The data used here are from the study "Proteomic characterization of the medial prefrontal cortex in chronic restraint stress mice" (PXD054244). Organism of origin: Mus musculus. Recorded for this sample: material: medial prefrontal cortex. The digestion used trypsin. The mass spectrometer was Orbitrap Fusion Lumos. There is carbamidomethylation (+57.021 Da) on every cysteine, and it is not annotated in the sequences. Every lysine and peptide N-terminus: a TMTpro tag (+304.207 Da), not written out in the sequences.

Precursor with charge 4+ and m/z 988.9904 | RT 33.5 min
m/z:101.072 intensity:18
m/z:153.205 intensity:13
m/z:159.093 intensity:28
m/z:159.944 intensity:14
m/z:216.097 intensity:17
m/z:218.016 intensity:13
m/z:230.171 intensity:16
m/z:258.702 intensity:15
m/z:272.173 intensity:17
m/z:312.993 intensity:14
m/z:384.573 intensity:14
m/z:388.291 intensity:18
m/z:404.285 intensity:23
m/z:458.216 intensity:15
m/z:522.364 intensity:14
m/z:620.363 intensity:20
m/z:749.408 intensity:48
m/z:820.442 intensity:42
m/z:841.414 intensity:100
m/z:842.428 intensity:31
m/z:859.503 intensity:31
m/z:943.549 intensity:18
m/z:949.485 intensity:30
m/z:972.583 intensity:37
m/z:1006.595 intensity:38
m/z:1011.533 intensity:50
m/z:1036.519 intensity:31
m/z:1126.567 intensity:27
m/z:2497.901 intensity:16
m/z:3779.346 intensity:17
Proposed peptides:
1) VSEEAESQQWDTSKGDQVSQNGLPAEQGSPR: good, 90%
Molecular formula: C153[13C]14H264N44[15N]4O62
Calculated monoisotopic mass: 3951.9332 Da
Precursor mass error: -0.2 ppm
Backbone bonds with an ion: 9 of 30
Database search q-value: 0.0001
Protein match: Spectrin beta chain, non-erythrocytic 1 (Sptbn1, Q62261)
Position in protein: 2109-2139
Taxon: Mus musculus
Fragment annotation: 101.072 imm Q; 159.093 imm W; 216.097 internal SQ; 272.173 y2; 404.285 b1; 620.363 b3; 749.408 b4; 820.442 b5; 841.414 y8; 949.485 b6; 1011.533 y10; 1036.519 b7